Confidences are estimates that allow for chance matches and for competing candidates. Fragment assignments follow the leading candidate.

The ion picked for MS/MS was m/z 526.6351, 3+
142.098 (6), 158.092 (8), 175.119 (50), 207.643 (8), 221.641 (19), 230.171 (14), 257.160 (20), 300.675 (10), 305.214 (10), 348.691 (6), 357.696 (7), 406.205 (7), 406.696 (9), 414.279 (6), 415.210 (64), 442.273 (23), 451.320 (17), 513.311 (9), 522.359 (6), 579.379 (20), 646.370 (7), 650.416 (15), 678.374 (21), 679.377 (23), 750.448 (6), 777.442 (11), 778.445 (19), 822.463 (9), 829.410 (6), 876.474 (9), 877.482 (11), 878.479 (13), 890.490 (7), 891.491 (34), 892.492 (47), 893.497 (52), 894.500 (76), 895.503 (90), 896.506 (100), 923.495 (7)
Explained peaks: 451.320: y1 +K(tmtpro), 522.359: y2 +A, 579.379: y3 +G, 650.416: y4 +A, 442.273: b1 +(tmtpro)-H, 221.641: b1++, 513.311: b2 +A, 257.160: b2++, 300.675: b3++ +S, 357.696: b4++ +N, 829.410: b5 +D, 415.210: b5++, 348.691: b4-H2O++, 406.205: b5-H2O++, 406.696: b5-NH3++, 414.279: a1, 305.214: cleaved tag
Top hit: (tmtpro)-HASNDVAGAK(tmtpro), confident, 99%
Modifications: a TMTpro tag on the N-terminus and a TMTpro tag on K10
Error: +1.0 ppm
Explained intensity: 29%
Backbone bonds with an ion: 9 of 9
Measured neutral mass: 1576.883 Da
Order taken from the database: none

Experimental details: The sample derives from Arabidopsis thaliana. The sample: material: seedlings; medium: MS solid medium. Proteolytic enzyme: trypsin. The mass spectrometer used was Q Exactive HF, with HCD as the fragmentation method.